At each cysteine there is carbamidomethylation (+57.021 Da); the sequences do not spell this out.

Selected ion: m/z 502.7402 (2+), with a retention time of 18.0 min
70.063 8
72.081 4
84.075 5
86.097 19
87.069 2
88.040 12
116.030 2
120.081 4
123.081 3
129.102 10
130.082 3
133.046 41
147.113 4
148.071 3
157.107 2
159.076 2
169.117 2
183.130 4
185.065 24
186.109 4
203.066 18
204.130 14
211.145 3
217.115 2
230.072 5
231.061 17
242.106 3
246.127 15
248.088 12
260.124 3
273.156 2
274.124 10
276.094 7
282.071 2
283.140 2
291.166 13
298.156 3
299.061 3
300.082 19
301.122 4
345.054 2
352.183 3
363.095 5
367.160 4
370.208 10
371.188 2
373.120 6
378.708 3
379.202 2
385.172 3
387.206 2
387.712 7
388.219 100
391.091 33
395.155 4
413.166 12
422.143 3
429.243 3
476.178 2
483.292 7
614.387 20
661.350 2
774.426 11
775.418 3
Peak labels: imm. L/I = 86.10; a1 = 88.04; y1-H2O = 129.10; y1 = 147.11; a2 = 203.07; LP internal = 211.15; b2 = 231.06; CI-CO internal = 246.13; y3-H2O = 273.16; CI internal = 274.12; y3 = 291.17; a3 = 363.10; y4-H2O = 370.21; y4-NH3 = 371.19; y7-H2O++ = 378.71; y7-NH3++ = 379.20; CIL internal = 387.21; y7++ = 387.71; y4 = 388.22; b3 = 391.09; y5-H2O = 483.29; y6 = 614.39
Best match: DDCILPSGK
Est. probability: 0.99
Chemical formula: C41H69N11O16S | Calculated mass: 1003.4644 Da | Error: +1.4 ppm | Intensity explained: 56% | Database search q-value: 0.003 | Order taken from the database: S7-G8

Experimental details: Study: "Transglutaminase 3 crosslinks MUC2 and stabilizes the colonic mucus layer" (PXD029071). The sample was obtained from Mus musculus. The sample: strain: C57BL/6N; material: colonic mucus, MUC2 gel band; genotype: wild type. Digestion enzyme: trypsin. Mass spectrometer: Q Exactive HF.